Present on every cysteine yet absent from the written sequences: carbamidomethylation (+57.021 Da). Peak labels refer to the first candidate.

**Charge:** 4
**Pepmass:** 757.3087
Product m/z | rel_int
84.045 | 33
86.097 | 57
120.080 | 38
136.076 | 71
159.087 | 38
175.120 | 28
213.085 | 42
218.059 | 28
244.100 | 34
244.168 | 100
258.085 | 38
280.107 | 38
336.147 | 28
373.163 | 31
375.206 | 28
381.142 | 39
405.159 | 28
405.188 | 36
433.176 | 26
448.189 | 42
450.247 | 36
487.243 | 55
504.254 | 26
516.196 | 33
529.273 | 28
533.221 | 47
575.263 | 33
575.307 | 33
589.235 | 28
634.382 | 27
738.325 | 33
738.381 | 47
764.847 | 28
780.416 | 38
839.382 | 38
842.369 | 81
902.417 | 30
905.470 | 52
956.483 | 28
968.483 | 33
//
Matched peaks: 244.168 (y2) | 375.206 (y3) | 504.254 (y4) | 839.382 (y7) | 764.847 (y13++) | 218.059 (b2) | 405.159 (int PCF) | 433.176 (int PDGY) | 533.221 (int PCFQ) | 84.045 (imm(E-H2O)) | 120.080 (imm(F)) | 136.076 (imm(Y))
Best candidate: GCQDFGWDPCFQPDGYEQTYAEMPK
Estimated probability: 90%
Could also be: nothing close
Monoisotopic mass: 3025.1993 Da; Share of listed intensity explained: 32%; Bond coverage: 6 of 24; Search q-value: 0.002; Protein match: Inosine triphosphate pyrophosphatase (ITPA, Q9BY32); Precursor neutral mass: 3025.206 Da; Residues whose order the peaks leave open: G1-C2, Q3-Q12, P13-Q18, T19-A21, P24-K25

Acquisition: Origin (species): Homo sapiens. Sample conditions: material: induced pluripotent stem cells; strain: 32R1-P32. The peptides come from proteins digested with trypsin. Tandem mass spectra were obtained on TripleTOF 5600.